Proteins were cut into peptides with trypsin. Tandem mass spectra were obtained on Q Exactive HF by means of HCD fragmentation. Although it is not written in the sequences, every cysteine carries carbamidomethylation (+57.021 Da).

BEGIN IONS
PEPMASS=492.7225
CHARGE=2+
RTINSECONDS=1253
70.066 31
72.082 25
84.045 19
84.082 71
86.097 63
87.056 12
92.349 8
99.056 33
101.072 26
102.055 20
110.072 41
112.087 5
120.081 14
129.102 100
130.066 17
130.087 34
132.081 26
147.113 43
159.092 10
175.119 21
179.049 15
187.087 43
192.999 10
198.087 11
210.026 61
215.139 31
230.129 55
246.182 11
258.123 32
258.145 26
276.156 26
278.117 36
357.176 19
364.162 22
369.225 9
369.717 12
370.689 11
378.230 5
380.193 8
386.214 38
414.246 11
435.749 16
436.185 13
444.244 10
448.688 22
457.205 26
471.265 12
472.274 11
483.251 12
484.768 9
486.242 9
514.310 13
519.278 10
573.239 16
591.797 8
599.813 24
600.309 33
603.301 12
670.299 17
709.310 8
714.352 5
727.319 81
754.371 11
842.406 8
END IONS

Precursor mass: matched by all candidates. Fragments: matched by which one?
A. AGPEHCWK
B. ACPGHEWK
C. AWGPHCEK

Selected: C, AWGPHCEK. Matched fragment ions of the b and y series: 2 for A, 2 for B and 9 for C.

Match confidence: confident, 99%
Peaks accounted for: 147.113 = y1+, 276.156 = y2+, 436.185 = y3+, 573.239 = y4+, 670.299 = y5+, 727.319 = y6+, 364.162 = y6++, 457.205 = y7++, 258.123 = b2+, 129.102 = y1-H2O+, 130.087 = y1-NH3+, 258.145 = y2-H2O+, 278.117 = y4-H2O++, 709.310 = y6-H2O+, 448.688 = y7-NH3++, 230.129 = a2+, 70.066 = P immonium, 84.045 = E-H2O immonium, 84.082 = K-NH3 immonium, 102.055 = E immonium, 110.072 = H immonium, 159.092 = W immonium
Apparently also in the isolation window: RGSIGENQIKDEK [z=3] - 414.246 = b4+, 471.265 = b5+, 519.278 = y4+, 600.309 = b6+, 714.352 = b7+, 842.406 = b8+